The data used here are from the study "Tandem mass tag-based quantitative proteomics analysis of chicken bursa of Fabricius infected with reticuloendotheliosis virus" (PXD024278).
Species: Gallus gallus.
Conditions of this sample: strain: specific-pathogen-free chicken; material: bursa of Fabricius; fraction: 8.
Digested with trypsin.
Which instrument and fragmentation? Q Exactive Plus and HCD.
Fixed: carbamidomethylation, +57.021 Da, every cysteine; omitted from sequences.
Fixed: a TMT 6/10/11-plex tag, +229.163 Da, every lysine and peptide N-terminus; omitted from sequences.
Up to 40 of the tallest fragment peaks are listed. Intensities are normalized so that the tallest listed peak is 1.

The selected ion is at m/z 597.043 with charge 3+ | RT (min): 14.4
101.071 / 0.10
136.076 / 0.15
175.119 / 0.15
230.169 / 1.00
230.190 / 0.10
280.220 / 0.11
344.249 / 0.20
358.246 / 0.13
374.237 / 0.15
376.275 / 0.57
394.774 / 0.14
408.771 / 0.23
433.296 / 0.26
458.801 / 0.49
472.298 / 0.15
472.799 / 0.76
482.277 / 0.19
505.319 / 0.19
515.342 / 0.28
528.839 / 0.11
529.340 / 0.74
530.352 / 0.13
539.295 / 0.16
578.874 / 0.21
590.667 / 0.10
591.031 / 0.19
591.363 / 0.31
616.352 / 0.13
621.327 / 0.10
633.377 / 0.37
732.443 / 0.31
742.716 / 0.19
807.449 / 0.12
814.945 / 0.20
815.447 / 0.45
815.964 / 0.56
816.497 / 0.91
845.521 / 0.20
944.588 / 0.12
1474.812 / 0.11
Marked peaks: {"376.275": "y1", "505.319": "y2", "633.377": "y3", "732.443": "y4", "845.521": "y5", "358.246": "b2++", "408.771": "b3++", "944.588": "b4", "472.799": "b4++", "529.340": "b5++", "578.874": "b6++", "616.352": "y3-NH3", "591.363": "precursor-NH3+++", "101.071": "Q immonium", "230.169": "tag ion"}
Peptide call: KQTQLVQEK [near certain, 99%]
Elemental formula: C71[13C]12H144N17[15N]3O22
Monoisotopic mass: 1788.1078 Da
Intensity explained: 49%
Backbone bonds with an ion: 7 of 8
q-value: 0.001
Observed mass: 1788.107 Da